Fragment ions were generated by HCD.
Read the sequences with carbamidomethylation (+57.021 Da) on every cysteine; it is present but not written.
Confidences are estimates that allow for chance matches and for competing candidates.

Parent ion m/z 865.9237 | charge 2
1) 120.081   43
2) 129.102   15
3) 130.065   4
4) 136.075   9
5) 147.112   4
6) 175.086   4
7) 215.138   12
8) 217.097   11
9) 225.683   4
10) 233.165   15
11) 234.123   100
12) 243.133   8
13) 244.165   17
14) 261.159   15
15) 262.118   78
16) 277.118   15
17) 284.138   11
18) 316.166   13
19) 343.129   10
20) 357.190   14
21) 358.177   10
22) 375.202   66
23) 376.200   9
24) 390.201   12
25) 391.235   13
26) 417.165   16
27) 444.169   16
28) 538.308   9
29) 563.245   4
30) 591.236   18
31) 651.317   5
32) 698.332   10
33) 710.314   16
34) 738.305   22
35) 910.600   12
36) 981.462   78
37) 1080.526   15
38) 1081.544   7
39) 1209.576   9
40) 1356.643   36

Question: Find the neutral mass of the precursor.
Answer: From (m/z − 1.00728) × 2 we get 1729.833 Da.

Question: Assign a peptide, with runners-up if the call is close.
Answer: NFIFEVPWCFFPK
Posterior probability: 99%
Competing matches: none in contention

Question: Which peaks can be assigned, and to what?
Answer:
- 147.112: y(1)
- 244.165: y(2)
- 391.235: y(3)
- 538.308: y(4)
- 698.332: y(5)
- 981.462: y(7)
- 1080.526: y(8)
- 1209.576: y(9)
- 1356.643: y(10)
- 262.118: b(2)
- 375.202: b(3)
- 651.317: b(5)
- 129.102: y(1)-H2O
- 357.190: b(3)-H2O
- 358.177: b(3)-NH3
- 234.123: a(2)
- 233.165: internal FI-CO
- 261.159: internal FI
- 277.118: internal FE
- 284.138: internal PW
- 390.201: internal IFE
- 444.169: internal PWC
- 591.236: internal PWCF
- 738.305: internal PWCFF
- 120.081: imm(F)

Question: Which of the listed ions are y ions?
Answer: y1, y2, y3, y4, y5, y7, y8, y9 and y10.

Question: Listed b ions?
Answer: b2, b3 and b5.

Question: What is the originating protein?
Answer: Trefoil factor 2 (TFF2, Q03403), residues 110 to 122.